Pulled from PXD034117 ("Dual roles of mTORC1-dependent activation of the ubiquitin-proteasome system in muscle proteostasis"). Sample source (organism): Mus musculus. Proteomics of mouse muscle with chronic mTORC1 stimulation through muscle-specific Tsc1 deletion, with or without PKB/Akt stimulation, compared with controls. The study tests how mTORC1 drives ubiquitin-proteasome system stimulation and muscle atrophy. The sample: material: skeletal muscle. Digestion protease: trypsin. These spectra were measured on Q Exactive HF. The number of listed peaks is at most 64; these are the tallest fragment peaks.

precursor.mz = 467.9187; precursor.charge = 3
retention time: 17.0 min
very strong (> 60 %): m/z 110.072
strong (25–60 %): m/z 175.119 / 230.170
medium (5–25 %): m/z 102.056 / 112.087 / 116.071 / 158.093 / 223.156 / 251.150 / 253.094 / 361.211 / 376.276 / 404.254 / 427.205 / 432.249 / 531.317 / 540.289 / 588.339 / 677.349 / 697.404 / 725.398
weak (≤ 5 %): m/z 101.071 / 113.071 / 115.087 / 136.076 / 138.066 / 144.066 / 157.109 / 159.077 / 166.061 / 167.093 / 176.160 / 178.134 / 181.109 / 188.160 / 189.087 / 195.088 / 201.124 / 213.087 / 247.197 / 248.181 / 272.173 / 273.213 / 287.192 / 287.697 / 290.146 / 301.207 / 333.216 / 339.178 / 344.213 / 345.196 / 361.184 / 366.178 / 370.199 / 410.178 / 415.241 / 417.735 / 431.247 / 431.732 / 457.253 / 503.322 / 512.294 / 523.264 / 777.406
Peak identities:
  175.119 y1
  290.146 y2
  427.205 y3
  540.289 y4
  677.349 y5
  339.178 y5^2
  361.211 b1
  432.249 b2
  531.317 b3
  588.339 b4
  725.398 b5
  431.732 b6^2
  157.109 y1-H2O
  158.093 y1-NH3
  410.178 y3-NH3
  523.264 y4-NH3
  333.216 a1
  404.254 a2
  503.322 a3
  697.404 a5
  167.093 internal-GH-CO
  195.088 internal-GH
  223.156 internal-HI-CO
  251.150 internal-HI
  253.094 internal-HD
  366.178 internal-IHD
  110.072 imm. H
  112.087 imm. R-NH3
  230.170 intact tag
Best hit: (tmt)-MAVGHHIHDR, almost certain, 99%
Chemical formula: C57[13C]4H97N20[15N]O15S | Bonds covered: 9 of 9 | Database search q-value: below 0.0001